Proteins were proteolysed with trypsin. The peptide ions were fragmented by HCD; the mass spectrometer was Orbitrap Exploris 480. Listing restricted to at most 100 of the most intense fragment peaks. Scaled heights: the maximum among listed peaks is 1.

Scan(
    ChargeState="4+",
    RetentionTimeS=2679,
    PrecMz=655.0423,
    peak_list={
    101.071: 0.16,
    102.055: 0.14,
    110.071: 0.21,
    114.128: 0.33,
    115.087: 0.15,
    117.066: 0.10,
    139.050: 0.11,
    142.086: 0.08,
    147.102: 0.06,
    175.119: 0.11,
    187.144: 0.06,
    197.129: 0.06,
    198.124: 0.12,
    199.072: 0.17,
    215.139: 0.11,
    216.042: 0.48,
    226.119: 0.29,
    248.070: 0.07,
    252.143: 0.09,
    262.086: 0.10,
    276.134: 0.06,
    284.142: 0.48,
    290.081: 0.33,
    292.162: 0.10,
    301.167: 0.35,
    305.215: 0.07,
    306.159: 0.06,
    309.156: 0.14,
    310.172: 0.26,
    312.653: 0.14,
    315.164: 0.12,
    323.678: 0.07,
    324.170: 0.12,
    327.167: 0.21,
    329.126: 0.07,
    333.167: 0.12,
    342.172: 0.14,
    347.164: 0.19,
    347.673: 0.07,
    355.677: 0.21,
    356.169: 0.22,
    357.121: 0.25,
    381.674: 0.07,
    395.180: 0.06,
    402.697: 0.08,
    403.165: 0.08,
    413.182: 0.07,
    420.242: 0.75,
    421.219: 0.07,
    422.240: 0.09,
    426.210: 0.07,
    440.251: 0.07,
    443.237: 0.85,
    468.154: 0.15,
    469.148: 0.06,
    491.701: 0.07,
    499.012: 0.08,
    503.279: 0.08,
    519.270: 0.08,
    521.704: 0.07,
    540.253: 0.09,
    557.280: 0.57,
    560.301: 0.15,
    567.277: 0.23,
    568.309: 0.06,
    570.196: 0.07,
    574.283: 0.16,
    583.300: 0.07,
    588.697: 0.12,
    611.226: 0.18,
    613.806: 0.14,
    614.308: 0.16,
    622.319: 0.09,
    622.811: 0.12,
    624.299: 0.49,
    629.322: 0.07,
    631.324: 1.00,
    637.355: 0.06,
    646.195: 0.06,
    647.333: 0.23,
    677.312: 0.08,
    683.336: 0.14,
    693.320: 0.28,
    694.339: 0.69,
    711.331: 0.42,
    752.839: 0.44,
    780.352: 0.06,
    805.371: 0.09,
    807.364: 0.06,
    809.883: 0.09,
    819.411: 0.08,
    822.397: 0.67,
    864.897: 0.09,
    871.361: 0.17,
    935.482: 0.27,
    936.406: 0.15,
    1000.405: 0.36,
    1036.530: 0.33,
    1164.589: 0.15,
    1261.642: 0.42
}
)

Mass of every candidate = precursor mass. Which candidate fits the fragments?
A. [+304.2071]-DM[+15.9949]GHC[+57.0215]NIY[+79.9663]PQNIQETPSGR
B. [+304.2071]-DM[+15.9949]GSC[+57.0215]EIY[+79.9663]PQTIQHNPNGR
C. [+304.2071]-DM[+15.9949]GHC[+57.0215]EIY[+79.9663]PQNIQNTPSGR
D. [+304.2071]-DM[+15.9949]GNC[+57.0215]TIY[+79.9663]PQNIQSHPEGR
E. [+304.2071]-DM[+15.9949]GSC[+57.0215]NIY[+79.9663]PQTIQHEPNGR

The peptide is [+304.2071]-DM[+15.9949]GSC[+57.0215]EIY[+79.9663]PQTIQHNPNGR (B).

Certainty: high, 99%
Peak labels:
ion	m/z
y1	175.119
y4	443.237
y5	557.280
y6	694.339
y6++	347.673
y7	822.397
y8	935.482
y9	1036.530
y10	1164.589
y11	1261.642
y11++	631.324
y11+++	421.219
y12++	752.839
b1	420.242
b2	567.277
b3	624.299
b4	711.331
b5	871.361
b6	1000.405
y4-NH3	426.210
y5-NH3	540.253
y6-NH3	677.312
y7-NH3	805.371
y10-NH3++	574.283
y11-H2O++	622.319
y11-NH3++	622.811
y14-H2O++	864.897
b2-CH4SO	503.279
b3-CH4SO	560.301
b4-CH4SO	647.333
b4-H2O	693.320
b5-CH4SO	807.364
b6-CH4SO	936.406
a4	683.336
internal-TI-CO	187.144
internal-TI-H2O	197.129
internal-PQ-CO	198.124
internal-TI	215.139
internal-PQ	226.119
internal-SC[+57.0215]	248.070
internal-C[+57.0215]E-CO	262.086
internal-C[+57.0215]E	290.081
internal-PQT-H2O	309.156
internal-PQT	327.167
internal-IY[+79.9663]-CO	329.126
internal-IY[+79.9663]	357.121
internal-C[+57.0215]EI	403.165
internal-PQTI	440.251
internal-Y[+79.9663]PQ	469.148
internal-PQTIQ	568.309
internal-Y[+79.9663]PQT	570.196
internal-C[+57.0215]EIY[+79.9663]	646.195
imm(Q)	101.071
imm(E)	102.055
imm(H)	110.071
imm(Y(ph))	216.042
whole tag	305.215